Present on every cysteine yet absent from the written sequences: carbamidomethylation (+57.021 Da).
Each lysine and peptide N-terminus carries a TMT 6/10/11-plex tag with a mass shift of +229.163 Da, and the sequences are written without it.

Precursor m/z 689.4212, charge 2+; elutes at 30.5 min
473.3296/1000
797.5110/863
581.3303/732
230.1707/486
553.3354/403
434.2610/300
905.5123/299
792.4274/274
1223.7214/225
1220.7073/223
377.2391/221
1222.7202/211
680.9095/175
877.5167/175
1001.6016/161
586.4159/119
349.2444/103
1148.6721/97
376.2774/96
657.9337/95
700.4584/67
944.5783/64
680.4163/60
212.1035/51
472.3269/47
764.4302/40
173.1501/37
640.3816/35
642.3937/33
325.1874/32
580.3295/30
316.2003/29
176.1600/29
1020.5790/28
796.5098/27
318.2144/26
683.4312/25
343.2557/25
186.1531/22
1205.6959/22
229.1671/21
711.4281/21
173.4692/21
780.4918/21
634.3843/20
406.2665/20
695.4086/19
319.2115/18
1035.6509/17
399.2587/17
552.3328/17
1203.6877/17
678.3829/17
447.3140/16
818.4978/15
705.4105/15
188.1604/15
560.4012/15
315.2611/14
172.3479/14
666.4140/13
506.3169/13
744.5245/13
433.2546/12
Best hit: FGFPNLPK
Confidence: 0.99
Other possibilities: none in contention
Monoisotopic mass: 1376.8222 Da | Error: +4.1 ppm | Share of listed intensity explained: 79% | Cleavages seen: 7 of 7 | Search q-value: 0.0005 | Protein: ABC transporter domain-containing protein (CHLRE_14g618400v5, A0A2K3CXR7) | Position in protein: 386-393 | Protein's organism: Chlamydomonas reinhardtii | Observed mass: 1376.828 Da | Stretches of unproven order: none
Peak labels: [(212.1035, "int. PN"), (230.1707, "whole tag"), (325.1874, "int. PNL"), (349.2444, "a(1)"), (376.2774, "y(1)"), (377.2391, "b(1)"), (399.2587, "y(5)++"), (406.2665, "a(2)"), (434.2610, "b(2)"), (473.3296, "y(2)"), (553.3354, "a(3)"), (581.3303, "b(3)"), (586.4159, "y(3)"), (678.3829, "b(4)"), (680.4163, "precursor-H2O++"), (680.9095, "precursor-NH3++"), (683.4312, "y(4)-NH3"), (700.4584, "y(4)"), (764.4302, "a(5)"), (780.4918, "y(5)-NH3"), (792.4274, "b(5)"), (797.5110, "y(5)"), (877.5167, "a(6)"), (905.5123, "b(6)"), (944.5783, "y(6)"), (1001.6016, "y(7)")]

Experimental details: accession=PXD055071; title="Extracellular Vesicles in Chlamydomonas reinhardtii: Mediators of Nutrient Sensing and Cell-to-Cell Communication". Origin (species): Chlamydomonas reinhardtii. Recorded for this sample: material: extracellular vesicles from culture medium. Proteolysis was carried out with trypsin. For these measurements the instrument was Orbitrap Fusion and fragmentation was done by HCD.